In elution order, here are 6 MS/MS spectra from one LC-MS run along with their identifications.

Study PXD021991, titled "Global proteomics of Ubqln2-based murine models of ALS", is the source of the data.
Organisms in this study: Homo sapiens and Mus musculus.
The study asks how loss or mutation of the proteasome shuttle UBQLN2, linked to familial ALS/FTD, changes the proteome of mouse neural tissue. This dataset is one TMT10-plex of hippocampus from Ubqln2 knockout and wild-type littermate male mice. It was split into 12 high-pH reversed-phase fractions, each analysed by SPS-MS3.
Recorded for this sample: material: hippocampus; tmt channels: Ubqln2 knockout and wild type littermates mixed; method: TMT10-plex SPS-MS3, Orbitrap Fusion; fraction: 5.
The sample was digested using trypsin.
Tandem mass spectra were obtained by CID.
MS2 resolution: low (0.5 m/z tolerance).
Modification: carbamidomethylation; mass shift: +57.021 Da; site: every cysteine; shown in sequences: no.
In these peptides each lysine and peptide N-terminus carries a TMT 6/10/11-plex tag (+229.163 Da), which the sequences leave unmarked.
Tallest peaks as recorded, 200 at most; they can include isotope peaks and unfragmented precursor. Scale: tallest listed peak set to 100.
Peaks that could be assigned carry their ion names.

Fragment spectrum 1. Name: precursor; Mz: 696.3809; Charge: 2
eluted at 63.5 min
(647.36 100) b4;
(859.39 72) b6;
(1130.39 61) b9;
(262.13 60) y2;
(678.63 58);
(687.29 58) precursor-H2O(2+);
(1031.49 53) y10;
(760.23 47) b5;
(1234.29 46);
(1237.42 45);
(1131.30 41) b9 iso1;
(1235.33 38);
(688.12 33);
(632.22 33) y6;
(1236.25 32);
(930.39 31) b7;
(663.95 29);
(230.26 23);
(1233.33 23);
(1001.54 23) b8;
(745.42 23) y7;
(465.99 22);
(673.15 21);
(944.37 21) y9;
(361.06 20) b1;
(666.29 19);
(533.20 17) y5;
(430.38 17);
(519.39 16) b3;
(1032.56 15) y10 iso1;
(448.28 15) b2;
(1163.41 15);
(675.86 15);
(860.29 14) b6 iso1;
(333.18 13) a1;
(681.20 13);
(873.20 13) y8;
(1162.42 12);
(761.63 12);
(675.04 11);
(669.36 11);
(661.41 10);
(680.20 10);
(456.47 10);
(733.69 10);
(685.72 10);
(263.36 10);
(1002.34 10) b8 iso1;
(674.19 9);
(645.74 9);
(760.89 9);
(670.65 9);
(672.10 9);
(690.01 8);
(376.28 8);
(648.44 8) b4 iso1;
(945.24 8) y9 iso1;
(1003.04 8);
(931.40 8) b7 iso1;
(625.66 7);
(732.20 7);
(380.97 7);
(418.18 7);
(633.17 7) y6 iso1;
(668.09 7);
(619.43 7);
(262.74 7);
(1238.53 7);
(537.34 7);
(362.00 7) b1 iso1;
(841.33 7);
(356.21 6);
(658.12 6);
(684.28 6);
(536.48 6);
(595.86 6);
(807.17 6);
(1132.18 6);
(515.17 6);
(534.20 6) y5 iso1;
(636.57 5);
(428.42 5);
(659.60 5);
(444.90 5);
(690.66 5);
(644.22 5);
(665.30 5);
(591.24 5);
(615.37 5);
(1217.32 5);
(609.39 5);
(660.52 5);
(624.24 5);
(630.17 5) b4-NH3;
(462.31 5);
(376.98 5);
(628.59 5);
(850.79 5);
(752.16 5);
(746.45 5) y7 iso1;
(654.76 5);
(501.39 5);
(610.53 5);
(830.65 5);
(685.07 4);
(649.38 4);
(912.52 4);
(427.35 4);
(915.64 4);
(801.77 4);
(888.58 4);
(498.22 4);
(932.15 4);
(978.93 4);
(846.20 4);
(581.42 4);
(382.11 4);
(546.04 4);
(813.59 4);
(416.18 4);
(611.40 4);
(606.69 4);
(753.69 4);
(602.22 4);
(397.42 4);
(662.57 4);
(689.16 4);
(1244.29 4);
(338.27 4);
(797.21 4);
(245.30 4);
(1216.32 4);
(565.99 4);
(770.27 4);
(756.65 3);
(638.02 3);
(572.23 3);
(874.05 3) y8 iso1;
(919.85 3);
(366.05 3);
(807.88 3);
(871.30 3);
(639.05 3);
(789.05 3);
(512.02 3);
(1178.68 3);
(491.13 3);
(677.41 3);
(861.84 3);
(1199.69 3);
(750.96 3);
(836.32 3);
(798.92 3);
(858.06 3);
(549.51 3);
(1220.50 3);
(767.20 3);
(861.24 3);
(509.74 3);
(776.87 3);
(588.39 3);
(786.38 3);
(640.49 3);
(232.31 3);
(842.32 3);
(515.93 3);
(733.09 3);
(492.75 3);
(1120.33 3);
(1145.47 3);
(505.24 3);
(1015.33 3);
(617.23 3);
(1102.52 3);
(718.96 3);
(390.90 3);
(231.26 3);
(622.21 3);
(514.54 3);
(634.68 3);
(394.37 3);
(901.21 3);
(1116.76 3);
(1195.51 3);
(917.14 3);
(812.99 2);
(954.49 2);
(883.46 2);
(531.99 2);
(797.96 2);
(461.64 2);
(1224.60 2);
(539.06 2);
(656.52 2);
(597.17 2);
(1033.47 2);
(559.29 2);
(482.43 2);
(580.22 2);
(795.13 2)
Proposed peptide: MSAQLVAAESR [0.99]
Modifications: only the fixed ones
Precursor mass error: +2.2 ppm
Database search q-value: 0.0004
Observed mass: 1390.747 Da

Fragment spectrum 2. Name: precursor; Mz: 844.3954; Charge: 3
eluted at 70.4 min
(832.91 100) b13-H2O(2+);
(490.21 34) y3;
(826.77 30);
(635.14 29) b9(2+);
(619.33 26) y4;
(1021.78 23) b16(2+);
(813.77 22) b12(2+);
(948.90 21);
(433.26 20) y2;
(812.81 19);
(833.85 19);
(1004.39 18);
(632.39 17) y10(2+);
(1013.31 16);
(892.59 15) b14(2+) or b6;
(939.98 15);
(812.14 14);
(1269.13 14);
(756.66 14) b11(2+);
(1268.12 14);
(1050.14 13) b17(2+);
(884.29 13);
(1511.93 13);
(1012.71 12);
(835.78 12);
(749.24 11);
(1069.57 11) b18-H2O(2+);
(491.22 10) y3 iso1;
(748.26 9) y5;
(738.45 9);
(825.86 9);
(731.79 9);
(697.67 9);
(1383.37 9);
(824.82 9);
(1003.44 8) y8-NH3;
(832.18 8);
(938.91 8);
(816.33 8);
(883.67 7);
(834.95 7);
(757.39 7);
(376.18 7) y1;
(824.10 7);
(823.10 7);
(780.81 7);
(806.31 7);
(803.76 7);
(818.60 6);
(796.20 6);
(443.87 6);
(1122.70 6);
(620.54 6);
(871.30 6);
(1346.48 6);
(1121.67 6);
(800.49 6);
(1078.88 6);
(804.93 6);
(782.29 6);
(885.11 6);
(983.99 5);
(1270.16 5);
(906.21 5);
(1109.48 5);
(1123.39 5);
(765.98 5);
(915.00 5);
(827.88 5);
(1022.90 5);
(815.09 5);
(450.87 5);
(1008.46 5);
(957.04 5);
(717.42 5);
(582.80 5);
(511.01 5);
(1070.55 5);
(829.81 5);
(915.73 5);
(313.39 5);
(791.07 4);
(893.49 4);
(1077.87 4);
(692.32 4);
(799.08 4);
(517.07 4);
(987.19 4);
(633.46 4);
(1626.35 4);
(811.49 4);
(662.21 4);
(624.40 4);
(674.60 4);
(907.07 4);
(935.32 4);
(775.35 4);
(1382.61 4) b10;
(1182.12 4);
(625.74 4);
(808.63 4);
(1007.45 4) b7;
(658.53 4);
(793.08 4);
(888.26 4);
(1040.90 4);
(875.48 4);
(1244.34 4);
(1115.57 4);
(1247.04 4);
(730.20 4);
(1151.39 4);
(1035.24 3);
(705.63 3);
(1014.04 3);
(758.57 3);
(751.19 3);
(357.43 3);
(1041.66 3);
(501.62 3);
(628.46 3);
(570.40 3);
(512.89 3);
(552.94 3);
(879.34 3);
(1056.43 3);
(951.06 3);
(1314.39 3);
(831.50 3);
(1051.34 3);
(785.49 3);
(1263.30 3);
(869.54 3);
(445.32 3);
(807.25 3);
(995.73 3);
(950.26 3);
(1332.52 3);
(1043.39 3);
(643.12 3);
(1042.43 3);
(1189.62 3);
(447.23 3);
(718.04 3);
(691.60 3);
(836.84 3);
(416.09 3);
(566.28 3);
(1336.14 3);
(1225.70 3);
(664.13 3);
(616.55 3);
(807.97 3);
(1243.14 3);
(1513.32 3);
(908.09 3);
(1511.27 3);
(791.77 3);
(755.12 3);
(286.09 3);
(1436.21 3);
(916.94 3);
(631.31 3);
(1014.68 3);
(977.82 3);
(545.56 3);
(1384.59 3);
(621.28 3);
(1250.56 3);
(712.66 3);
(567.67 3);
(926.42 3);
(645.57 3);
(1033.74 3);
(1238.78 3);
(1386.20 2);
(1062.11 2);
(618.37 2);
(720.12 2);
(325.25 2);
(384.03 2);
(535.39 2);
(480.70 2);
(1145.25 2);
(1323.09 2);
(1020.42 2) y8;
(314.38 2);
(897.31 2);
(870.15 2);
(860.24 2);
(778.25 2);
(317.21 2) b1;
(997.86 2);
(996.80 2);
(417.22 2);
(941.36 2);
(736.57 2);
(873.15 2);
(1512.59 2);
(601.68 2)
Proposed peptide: SAQNFDDNFNENGTEEGGK [0.99]
Modifications: only the fixed ones
Precursor mass error: +1.2 ppm
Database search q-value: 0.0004
Observed mass: 2530.164 Da

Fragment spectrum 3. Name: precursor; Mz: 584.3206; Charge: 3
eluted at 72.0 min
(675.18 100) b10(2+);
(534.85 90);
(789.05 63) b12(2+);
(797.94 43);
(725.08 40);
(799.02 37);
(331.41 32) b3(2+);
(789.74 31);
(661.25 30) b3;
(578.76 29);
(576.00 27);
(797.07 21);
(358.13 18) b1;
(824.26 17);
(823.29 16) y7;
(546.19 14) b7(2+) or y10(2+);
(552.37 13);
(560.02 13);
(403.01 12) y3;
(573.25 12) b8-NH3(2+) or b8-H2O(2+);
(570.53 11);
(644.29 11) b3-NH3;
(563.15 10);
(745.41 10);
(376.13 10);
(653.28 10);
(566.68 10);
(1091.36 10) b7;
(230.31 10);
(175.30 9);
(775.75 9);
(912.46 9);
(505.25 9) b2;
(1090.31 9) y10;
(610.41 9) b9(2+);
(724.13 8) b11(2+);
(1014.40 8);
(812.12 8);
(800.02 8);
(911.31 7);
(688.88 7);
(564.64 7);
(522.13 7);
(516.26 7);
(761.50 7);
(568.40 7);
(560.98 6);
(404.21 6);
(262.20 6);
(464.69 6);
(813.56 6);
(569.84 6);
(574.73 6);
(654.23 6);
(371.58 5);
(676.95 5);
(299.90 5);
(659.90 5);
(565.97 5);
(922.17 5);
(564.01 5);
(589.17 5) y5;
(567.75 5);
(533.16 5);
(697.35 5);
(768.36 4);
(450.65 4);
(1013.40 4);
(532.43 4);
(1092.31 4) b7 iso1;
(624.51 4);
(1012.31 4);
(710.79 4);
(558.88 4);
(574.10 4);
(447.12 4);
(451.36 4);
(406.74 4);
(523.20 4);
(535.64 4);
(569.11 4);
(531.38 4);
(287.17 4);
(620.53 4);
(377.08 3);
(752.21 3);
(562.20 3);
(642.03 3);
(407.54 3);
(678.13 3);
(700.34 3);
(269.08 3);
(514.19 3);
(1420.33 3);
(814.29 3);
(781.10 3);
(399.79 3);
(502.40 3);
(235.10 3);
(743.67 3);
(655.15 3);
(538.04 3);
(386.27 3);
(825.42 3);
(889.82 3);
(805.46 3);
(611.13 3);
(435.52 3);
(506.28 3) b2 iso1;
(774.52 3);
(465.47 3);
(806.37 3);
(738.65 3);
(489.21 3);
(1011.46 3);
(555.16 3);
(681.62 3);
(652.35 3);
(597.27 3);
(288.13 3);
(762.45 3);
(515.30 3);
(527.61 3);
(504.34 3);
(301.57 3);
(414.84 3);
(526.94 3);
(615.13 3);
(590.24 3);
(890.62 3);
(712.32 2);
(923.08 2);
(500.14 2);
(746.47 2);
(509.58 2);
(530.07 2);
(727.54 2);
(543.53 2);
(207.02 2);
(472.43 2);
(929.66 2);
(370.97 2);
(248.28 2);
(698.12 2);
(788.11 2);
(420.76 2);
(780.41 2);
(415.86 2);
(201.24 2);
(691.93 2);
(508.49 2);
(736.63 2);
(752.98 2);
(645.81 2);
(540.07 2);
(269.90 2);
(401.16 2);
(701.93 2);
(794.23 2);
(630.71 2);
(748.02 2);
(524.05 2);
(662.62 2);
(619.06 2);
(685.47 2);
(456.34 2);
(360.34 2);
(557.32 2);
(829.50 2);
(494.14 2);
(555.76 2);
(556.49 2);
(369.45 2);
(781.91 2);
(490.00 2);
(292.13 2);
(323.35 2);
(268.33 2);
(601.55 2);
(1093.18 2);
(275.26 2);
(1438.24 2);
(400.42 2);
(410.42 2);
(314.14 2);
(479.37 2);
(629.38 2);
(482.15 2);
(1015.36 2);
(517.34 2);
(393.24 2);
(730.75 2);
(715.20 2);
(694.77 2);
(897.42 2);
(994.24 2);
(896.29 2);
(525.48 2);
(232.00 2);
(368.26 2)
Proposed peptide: QFRPAVYAGEVER [0.99]
Modifications: only the fixed ones
Precursor mass error: +2.0 ppm
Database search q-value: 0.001
Observed mass: 1749.940 Da

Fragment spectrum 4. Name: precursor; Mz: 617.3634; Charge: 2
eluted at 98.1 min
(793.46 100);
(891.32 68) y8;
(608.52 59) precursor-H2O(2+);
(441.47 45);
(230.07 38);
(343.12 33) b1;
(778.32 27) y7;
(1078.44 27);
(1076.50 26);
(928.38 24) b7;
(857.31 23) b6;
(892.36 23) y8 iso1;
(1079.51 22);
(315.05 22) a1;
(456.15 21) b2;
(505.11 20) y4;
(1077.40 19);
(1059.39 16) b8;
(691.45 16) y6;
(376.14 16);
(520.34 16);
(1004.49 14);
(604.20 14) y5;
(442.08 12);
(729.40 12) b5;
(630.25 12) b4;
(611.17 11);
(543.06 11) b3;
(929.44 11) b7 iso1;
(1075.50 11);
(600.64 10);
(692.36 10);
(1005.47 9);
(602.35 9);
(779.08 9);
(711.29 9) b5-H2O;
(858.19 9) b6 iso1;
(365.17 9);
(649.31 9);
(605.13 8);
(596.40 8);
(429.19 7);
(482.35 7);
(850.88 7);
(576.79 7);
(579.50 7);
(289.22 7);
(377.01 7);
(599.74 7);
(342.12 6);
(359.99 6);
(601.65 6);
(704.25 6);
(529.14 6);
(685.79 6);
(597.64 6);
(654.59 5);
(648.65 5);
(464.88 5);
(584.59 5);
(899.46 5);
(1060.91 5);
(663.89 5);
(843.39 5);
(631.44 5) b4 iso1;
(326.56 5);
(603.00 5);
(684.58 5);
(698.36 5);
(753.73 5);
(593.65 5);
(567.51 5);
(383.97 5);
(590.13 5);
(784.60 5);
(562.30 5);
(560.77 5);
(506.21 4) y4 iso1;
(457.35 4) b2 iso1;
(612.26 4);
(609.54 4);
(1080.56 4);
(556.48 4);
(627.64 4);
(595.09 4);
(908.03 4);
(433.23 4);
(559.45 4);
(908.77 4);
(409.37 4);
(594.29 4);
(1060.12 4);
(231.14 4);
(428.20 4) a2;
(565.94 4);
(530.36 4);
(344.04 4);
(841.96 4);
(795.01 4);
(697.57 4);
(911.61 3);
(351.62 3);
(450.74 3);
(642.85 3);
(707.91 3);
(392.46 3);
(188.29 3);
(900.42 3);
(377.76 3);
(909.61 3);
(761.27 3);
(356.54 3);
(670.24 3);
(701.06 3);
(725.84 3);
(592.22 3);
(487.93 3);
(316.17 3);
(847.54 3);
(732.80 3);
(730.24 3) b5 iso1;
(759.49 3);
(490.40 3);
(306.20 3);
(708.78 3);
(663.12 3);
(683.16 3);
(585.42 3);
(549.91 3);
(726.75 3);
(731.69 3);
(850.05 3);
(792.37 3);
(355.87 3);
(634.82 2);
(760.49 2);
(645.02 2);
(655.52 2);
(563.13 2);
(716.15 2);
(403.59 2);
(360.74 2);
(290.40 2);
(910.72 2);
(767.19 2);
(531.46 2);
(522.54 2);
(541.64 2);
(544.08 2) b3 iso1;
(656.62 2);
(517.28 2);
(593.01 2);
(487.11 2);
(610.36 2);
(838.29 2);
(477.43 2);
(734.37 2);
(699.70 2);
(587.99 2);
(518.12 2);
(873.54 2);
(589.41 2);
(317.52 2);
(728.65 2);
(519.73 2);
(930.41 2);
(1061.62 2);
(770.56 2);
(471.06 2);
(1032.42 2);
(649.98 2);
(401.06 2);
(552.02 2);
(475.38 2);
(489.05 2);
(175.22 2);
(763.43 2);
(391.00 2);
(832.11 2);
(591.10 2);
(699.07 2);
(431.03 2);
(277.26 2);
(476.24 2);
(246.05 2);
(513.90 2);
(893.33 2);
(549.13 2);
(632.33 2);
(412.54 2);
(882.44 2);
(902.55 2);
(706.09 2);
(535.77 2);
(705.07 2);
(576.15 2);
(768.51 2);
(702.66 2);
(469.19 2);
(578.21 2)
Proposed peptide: ILSSVQAMR [0.99]
Modifications: only the fixed ones
Precursor mass error: +0.7 ppm
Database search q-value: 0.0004
Observed mass: 1232.712 Da

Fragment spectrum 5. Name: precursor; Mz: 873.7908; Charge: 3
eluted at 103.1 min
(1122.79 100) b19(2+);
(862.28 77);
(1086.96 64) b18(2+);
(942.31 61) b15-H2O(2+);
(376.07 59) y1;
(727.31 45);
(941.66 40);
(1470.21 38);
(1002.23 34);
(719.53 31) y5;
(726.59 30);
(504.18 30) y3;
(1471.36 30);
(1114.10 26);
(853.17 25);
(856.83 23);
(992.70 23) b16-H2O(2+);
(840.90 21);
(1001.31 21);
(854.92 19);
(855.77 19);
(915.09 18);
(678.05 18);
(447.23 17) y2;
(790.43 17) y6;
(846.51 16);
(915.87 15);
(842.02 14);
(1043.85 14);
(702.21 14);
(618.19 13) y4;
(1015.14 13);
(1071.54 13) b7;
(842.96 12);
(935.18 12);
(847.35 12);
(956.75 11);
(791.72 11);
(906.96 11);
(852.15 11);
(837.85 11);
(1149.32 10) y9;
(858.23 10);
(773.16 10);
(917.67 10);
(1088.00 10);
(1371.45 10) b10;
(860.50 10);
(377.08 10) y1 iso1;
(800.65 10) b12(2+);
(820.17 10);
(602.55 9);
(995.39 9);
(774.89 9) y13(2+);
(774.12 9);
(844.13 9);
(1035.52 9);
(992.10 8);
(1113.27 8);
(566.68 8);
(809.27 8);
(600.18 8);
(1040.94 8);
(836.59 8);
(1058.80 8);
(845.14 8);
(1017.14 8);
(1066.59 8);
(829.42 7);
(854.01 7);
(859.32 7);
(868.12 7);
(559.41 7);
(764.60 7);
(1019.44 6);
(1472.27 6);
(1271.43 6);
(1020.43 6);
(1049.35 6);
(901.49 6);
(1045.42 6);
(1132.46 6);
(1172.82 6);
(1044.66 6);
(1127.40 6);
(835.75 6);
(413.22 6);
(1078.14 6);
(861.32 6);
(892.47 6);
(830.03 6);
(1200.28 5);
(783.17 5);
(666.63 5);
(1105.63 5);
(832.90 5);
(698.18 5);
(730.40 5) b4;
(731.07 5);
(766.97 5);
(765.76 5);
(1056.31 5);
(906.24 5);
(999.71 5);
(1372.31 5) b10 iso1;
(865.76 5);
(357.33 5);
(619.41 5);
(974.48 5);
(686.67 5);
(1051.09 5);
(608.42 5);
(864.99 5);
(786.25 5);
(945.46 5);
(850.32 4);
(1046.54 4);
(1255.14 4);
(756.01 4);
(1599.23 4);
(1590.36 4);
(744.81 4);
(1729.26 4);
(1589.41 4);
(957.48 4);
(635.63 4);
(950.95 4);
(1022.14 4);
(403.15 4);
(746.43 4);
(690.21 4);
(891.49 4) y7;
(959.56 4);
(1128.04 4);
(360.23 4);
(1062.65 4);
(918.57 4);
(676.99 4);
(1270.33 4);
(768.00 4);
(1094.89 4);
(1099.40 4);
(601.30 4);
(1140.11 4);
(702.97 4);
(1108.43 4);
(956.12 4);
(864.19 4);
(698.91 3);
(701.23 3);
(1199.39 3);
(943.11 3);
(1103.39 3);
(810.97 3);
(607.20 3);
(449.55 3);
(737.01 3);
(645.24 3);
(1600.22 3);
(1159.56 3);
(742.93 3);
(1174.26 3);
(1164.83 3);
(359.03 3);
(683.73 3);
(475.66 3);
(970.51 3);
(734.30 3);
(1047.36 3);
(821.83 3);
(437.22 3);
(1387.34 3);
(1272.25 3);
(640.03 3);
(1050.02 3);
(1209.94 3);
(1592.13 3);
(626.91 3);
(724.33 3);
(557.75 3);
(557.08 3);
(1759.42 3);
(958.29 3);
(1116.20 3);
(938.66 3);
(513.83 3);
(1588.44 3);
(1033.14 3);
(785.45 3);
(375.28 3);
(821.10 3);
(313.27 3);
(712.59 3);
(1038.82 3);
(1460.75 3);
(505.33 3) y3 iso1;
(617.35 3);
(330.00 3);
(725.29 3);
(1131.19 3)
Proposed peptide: ENQELLDQATVEETATNGAK [0.99]
Modifications: only the fixed ones
Precursor mass error: +2.5 ppm
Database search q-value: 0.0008
Observed mass: 2618.351 Da

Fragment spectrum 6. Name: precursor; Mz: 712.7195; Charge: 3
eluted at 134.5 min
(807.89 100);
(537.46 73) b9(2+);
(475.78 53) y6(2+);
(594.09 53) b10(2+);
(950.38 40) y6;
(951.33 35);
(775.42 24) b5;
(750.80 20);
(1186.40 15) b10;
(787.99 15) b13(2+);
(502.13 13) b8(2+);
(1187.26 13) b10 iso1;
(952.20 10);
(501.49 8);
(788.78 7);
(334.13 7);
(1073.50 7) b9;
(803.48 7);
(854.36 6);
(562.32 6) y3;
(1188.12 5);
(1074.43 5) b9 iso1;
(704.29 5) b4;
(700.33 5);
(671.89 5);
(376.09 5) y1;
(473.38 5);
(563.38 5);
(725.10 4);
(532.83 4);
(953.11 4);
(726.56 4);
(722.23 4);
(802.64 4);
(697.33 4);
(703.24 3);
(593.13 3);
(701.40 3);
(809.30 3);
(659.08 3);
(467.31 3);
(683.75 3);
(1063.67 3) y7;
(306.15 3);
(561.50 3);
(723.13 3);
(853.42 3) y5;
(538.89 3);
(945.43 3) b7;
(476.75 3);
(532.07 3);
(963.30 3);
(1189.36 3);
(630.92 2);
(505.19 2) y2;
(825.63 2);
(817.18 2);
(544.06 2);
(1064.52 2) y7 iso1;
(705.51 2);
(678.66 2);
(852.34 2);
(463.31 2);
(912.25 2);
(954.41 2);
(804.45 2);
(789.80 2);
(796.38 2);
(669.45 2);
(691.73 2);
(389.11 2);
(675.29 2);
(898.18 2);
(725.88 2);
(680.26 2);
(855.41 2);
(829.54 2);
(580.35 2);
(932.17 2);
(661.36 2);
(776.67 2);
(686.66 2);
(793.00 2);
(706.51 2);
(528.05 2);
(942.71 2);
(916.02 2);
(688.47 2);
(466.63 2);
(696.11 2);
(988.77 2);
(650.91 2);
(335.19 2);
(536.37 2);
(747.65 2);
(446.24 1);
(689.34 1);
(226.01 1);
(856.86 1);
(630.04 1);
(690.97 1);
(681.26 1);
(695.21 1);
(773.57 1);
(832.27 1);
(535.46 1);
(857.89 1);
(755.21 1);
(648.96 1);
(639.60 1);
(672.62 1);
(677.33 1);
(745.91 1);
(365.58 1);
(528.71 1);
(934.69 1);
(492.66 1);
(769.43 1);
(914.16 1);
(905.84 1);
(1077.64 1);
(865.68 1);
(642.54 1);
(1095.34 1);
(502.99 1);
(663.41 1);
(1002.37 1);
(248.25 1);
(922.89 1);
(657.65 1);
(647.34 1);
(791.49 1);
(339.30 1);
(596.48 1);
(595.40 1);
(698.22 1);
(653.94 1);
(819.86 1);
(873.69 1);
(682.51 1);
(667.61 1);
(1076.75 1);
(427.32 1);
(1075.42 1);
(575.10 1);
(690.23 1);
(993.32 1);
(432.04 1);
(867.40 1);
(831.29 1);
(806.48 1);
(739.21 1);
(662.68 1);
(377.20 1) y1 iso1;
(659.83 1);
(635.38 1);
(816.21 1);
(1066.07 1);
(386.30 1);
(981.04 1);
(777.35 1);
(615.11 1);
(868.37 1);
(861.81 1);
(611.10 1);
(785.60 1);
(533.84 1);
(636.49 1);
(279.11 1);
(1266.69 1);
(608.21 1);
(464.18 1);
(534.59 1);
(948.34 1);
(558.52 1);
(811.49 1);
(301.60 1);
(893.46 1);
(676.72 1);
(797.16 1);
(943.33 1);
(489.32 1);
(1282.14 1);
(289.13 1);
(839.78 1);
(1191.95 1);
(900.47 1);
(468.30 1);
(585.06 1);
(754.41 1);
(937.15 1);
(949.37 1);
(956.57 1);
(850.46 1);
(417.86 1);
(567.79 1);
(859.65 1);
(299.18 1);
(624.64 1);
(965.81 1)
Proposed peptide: VMEDAGLGALPQYGEK [0.99]
Modifications: only the fixed ones
Precursor mass error: +1.3 ppm
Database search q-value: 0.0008
Observed mass: 2135.137 Da